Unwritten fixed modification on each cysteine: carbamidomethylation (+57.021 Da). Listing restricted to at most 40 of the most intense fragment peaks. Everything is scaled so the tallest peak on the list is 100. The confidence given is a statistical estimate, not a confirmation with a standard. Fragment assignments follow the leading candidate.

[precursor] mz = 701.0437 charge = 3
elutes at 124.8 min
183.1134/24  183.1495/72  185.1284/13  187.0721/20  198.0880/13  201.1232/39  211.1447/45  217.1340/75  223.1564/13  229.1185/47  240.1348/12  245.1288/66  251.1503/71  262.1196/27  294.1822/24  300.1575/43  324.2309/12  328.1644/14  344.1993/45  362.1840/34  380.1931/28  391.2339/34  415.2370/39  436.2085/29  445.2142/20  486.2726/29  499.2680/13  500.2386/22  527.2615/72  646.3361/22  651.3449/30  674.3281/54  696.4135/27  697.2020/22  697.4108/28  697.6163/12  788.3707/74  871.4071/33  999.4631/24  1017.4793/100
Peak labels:
| m/z | ion |
|---|---|
| 251.1503 | b2 |
| 380.1931 | b3 |
| 527.2615 | b4 |
| 674.3281 | b5 |
| 788.3707 | b6 |
| 445.2142 | b7^2 |
| 1017.4793 | b8 |
| 201.1232 | y2-H2O |
| 362.1840 | b3-H2O |
| 871.4071 | b7-H2O |
| 436.2085 | b7-H2O^2 |
| 999.4631 | b8-H2O |
| 500.2386 | b8-H2O^2 |
| 223.1564 | a2 |
| 499.2680 | a4 |
| 646.3361 | a5 |
| 183.1495 | PI-CO internal |
| 211.1447 | PI internal |
| 217.1340 | PF-CO internal |
| 240.1348 | AAP internal |
| 245.1288 | PF internal |
| 262.1196 | FN internal |
| 324.2309 | PIL internal |
| 344.1993 | PFV internal |
| 415.2370 | PFVA internal |
| 486.2726 | PFVAA internal |
Plausible peptides:
- HLEFFNTQPFVAAPILGVT (probable, 90%)
PTMs: none
Precursor mass error: +2.3 ppm
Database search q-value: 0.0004
Peptide ends: one end was not made by the enzyme
Stretches of unproven order: H1-L2, P9-T19

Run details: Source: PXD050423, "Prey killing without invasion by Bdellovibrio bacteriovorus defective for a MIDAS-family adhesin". Proteolysis was carried out with trypsin. Mass spectrometer: Q Exactive. Fragmentation method: HCD.